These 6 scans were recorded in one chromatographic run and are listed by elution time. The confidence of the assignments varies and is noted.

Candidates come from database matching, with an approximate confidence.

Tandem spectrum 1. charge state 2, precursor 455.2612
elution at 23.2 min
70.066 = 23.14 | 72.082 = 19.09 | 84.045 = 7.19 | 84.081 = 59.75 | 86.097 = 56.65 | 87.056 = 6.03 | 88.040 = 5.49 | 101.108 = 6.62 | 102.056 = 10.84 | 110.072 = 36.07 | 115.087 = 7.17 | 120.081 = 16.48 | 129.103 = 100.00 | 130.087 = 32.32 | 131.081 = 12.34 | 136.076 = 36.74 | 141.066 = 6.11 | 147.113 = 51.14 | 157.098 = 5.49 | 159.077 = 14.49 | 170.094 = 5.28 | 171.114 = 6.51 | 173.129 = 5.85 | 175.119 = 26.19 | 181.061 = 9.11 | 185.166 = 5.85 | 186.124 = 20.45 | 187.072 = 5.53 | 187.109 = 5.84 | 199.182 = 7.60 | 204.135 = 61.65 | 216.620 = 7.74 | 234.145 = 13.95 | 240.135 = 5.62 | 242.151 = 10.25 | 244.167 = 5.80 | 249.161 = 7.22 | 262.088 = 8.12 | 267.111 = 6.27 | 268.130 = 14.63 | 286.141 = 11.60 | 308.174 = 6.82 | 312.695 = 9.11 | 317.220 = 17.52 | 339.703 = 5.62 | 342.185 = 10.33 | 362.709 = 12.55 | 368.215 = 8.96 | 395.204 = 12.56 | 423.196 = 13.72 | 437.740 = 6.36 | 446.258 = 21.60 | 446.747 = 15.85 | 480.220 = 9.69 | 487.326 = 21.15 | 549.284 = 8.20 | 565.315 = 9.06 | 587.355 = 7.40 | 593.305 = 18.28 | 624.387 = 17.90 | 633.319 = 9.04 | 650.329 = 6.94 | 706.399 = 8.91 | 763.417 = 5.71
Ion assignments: 147.113 [y1 +K], 204.135 [y2 +G], 317.220 [y3 +L], 487.326 [y5 +GI], 244.167 [y5^2], 624.387 [y6 +H], 312.695 [y6^2], 157.098 [b1 +(+27.99)-K], 286.141 [b2 +E], 423.196 [b3 +H], 480.220 [b4 +G], 593.305 [b5 +I], 706.399 [b6 +L], 763.417 [b7 +G], 130.087 [y1-NH3], 186.124 [y2-H2O], 187.109 [y2-NH3], 368.215 [y7-H2O^2], 268.130 [b2-H2O], 129.103 [a1], 395.204 [a3], 565.315 [a5], 446.258 [prec-H2O^2], 446.747 [prec-NH3^2], 171.114 [GI internal], 267.111 [EH internal], 308.174 [HGI internal], 84.045 [Imm-E-H2O], 84.081 [Imm-K-NH3], 86.097 [Imm-L/I], 101.108 [Imm-K], 102.056 [Imm-E], 110.072 [Imm-H]
Top hit: (+27.99)-KEHGILGK
Posterior probability: 85%
Not ruled out: K(+27.99)EHGILGK (prob. 5%)

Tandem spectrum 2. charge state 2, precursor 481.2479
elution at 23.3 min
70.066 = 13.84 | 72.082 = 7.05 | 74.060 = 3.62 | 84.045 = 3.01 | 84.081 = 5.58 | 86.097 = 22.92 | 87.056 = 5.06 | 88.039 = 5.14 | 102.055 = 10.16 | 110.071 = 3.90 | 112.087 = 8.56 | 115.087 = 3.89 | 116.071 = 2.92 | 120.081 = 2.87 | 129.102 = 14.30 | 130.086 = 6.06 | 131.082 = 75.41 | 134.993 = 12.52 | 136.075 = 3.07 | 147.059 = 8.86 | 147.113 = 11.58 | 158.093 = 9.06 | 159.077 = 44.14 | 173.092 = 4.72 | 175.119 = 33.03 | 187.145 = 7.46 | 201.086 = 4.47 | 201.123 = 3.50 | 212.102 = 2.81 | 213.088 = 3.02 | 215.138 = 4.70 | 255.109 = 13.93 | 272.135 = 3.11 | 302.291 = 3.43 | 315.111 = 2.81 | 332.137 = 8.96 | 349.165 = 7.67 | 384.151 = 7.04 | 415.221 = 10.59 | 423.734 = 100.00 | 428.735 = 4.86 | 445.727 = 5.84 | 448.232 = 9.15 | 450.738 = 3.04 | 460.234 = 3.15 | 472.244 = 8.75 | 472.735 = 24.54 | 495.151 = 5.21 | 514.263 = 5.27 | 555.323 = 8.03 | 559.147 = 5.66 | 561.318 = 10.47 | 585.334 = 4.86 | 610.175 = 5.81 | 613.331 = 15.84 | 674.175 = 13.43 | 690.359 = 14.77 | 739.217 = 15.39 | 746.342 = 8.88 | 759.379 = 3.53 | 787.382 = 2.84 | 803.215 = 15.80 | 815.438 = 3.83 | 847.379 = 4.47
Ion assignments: 175.119 [y1 +R], 349.165 [y2 +C(+71.04)], 448.232 [y3 +V], 561.318 [y4 +L], 690.359 [y5 +E], 423.734 [y6^2 +R], 272.135 [b2 +DR], 514.263 [b4 +EL], 613.331 [b5 +V], 787.382 [b6 +C(+71.04)], 158.093 [y1-NH3], 332.137 [y2-NH3], 415.221 [y6-NH3^2], 255.109 [b2-NH3], 384.151 [b3-NH3], 88.039 [a1], 585.334 [a5], 759.379 [a6], 472.244 [prec-H2O^2], 472.735 [prec-NH3^2], 72.082 [Imm-V], 84.045 [Imm-E-H2O], 86.097 [Imm-L/I], 102.055 [Imm-E], 112.087 [Imm-R-NH3]
Top hit: DRELVC(+71.04)R
Posterior probability: 90%

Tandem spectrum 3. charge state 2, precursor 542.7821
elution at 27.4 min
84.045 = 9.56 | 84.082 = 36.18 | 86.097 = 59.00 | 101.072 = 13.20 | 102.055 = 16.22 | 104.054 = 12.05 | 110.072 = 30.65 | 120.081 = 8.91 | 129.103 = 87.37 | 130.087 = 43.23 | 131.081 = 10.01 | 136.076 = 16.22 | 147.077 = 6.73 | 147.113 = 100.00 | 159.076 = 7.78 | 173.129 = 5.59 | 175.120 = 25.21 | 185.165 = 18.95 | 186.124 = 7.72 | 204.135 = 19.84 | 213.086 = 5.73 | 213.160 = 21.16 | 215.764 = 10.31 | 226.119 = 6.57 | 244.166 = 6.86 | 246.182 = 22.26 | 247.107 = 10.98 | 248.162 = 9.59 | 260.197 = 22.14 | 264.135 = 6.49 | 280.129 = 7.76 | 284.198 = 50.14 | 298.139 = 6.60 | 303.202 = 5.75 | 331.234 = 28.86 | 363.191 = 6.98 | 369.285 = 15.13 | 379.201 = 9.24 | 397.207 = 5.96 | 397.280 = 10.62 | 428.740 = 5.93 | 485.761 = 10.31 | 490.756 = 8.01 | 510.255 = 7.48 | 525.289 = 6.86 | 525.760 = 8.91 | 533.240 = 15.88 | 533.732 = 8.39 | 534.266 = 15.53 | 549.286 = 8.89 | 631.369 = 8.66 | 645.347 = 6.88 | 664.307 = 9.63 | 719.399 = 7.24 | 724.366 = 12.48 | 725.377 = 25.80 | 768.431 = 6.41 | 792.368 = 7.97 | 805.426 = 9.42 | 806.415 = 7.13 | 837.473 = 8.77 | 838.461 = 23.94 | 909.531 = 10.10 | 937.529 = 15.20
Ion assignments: 147.113 [y1 +K], 260.197 [y2 +I], 428.740 [y7^2], 485.761 [y9^2 +GG], 129.103 [y1-H2O], 130.087 [y1-NH3], 838.461 [y7-H2O], 534.266 [prec-NH3^2], 84.082 [Imm-K-NH3], 86.097 [Imm-L/I], 110.072 [Imm-H]
Top hit: NGGHC(+57.02)VISIK
Posterior probability: 99%

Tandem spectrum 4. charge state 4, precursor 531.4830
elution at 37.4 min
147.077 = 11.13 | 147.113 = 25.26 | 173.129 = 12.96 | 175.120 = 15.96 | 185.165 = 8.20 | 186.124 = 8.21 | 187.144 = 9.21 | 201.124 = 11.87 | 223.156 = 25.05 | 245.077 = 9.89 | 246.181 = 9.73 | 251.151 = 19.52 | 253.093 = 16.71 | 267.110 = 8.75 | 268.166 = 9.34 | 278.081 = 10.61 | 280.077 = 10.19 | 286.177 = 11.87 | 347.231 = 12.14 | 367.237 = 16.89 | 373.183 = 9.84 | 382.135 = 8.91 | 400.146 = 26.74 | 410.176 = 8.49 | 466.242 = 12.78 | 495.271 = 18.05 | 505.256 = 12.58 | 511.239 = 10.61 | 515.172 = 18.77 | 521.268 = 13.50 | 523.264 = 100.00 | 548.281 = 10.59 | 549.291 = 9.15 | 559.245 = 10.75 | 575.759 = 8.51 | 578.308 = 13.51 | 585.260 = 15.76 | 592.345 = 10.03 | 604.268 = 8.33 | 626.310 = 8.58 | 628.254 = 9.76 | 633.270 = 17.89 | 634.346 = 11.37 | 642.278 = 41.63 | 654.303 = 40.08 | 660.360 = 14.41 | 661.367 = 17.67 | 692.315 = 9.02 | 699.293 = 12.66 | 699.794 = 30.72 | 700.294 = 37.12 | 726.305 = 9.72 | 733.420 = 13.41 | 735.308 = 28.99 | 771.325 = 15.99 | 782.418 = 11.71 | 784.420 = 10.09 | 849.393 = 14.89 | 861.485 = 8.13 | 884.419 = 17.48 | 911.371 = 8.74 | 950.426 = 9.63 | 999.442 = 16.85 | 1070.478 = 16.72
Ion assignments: 400.146 [y3 +HED], 515.172 [y4 +D], 628.254 [y5 +L], 699.293 [y6 +A], 911.371 [y8 +PD], 642.278 [y11^2 +TRD], 699.794 [y12^2 +D], 735.308 [y13^2 +A], 251.151 [b2 +HI], 466.242 [b5 +GTG], 523.264 [b6 +G], 654.303 [b7 +M], 245.077 [y2-H2O], 382.135 [y3-H2O], 633.270 [y11-H2O^2], 726.305 [y13-H2O^2], 505.256 [b6-H2O], 223.156 [a2], 495.271 [a6], 626.310 [a7], 253.093 [DH internal], 267.110 [HE internal], 373.183 [DTR internal], 700.294 [y12^2 13C]
Top hit: HIGTGGMADTRDPDALDHED
Posterior probability: 99%

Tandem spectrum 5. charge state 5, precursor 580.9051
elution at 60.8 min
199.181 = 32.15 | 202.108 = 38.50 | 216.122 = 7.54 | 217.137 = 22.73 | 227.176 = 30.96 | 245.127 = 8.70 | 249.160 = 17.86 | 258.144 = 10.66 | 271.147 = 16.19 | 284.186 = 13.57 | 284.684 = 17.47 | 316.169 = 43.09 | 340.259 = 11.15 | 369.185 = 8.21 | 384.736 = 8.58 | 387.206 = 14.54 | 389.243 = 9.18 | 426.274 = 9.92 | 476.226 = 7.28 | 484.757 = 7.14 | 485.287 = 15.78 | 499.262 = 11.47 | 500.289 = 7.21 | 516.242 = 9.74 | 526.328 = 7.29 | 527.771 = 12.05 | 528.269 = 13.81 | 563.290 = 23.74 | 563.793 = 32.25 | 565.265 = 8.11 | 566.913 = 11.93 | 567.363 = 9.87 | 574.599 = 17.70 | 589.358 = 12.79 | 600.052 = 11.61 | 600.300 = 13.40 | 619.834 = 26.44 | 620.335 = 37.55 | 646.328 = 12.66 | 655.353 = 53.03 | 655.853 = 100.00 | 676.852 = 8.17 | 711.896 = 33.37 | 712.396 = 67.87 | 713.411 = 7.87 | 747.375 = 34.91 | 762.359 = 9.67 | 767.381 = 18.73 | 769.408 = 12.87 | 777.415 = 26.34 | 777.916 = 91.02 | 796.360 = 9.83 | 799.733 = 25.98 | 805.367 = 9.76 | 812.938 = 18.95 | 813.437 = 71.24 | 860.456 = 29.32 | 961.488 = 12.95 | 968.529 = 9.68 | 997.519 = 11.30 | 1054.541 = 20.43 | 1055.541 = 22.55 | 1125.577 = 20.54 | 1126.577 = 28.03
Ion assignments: 389.243 [y3 +LEK], 589.358 [y5 +SL], 563.290 [y15^3], 961.488 [y17^2 +PH], 767.381 [y21^3], 799.733 [y22^3 +P], 227.176 [b2 +LL], 340.259 [b3 +I], 258.144 [y2-H2O], 777.916 [y14-H2O^2], 199.181 [a2], 476.226 [PGPSH internal]
Top hit: LLIYPGPSHPHDDRLPTDSAQSLLEK picked at isotope +1
Posterior probability: 75%
Not ruled out: something else (prob. 25%)

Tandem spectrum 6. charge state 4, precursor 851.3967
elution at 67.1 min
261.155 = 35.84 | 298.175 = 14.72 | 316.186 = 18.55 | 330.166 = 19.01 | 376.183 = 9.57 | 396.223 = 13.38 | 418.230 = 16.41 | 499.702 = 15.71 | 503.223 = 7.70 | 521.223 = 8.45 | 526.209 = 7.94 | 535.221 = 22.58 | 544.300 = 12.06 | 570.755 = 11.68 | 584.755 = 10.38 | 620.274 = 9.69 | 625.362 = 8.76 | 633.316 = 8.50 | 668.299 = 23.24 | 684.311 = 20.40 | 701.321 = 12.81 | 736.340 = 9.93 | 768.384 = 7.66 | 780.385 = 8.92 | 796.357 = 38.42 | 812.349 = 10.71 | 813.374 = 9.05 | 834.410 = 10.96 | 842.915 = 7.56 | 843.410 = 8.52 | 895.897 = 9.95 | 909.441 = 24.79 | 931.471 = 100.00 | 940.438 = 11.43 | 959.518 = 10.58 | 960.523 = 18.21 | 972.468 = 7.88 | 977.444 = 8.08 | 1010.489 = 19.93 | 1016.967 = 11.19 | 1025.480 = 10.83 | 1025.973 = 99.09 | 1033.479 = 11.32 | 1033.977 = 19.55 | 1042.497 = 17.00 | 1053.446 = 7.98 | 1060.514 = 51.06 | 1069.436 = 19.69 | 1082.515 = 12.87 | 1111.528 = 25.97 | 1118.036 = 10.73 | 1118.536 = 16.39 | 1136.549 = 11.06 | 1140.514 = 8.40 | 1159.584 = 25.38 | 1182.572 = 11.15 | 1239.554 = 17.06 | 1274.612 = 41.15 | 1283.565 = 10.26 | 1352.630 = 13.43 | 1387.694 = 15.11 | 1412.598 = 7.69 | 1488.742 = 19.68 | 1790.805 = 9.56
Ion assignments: 261.155 [y2 +NK], 376.183 [y3 +N(+0.98)], 633.316 [y5 +KE], 780.385 [y6 +F], 1283.565 [y11], 1412.598 [y12 +E], 977.444 [y18^2], 1025.973 [y19^2 +P], 684.311 [y19^3], 1082.515 [y20^2 +L], 1118.036 [y21^2 +A], 736.340 [b8], 499.702 [b10^2 +DM(+15.99)], 1069.436 [b11 +A], 535.221 [b11^2], 584.755 [b12^2 +V], 1239.554 [b13 +A], 620.274 [b13^2], 1352.630 [b14 +L], 1060.514 [b22^2], 1016.967 [y19-H2O^2], 526.209 [b11-H2O^2], 668.299 [b14-NH3^2], 909.441 [b19-NH3^2], 396.223 [PGLQ internal], 1118.536 [y21^2 13C]
Top hit: GRGGSTGYDM(+15.99)AVALPGLQSGVEGDAEMFKEN(+0.98)NK
Posterior probability: 80%
Not ruled out: GRGGSTGYDM(+15.99)AVALPGLQSGVEGDAEMFKENN(+0.98)K (prob. 10%)

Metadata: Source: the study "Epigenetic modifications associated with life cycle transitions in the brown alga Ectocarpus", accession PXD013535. Organism: Ectocarpus siliculosus. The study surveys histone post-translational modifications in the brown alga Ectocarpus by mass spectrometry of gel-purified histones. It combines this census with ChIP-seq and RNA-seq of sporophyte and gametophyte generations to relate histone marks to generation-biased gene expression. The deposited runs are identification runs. Experimental condition: strain: Ec32; material: histones from isolated nuclei; extract: acid-extracted histones, SDS-PAGE gel band, protease digest. Protease: trypsin. The measurements used Q Exactive HF-X as the mass spectrometer and HCD for fragmentation.